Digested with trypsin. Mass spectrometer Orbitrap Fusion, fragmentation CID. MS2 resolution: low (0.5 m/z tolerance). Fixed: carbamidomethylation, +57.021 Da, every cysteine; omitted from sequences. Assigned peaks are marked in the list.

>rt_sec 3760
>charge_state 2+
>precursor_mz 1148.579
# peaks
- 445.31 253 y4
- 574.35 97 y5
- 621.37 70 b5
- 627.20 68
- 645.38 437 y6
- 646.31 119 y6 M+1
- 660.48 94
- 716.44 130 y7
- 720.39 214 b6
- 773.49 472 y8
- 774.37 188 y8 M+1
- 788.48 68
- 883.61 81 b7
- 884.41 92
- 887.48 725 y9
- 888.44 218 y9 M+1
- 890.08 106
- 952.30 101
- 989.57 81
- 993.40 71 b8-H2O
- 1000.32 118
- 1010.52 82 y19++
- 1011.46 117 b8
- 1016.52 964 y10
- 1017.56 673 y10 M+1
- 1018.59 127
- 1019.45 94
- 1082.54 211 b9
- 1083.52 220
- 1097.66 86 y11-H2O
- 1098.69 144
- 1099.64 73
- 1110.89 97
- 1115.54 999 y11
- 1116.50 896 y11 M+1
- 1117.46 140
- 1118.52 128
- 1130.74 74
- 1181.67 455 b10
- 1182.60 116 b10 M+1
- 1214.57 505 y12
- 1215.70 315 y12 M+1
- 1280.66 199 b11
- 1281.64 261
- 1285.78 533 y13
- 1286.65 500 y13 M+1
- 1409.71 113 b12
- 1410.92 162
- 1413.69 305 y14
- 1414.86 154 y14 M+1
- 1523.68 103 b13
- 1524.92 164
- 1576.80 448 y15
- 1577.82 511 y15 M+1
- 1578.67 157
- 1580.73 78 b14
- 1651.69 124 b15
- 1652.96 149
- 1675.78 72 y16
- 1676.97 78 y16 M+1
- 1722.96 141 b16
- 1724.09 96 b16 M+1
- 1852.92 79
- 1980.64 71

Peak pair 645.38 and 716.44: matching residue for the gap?
For a gap of 71.06, the match is alanine (A), with residue mass 71.04.

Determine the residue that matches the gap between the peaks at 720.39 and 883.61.
The interval measures 163.22 and matches tyrosine (Y), residue mass 163.06.

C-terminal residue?
Arginine, i.e. R.

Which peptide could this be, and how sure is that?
{"YIESQVYQAVVENGAAEQAAR": "99%"}

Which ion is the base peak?
The ion at m/z 1115.54 is y11, corresponding to the last 11 residues (VENGAAEQAAR), charge 1+.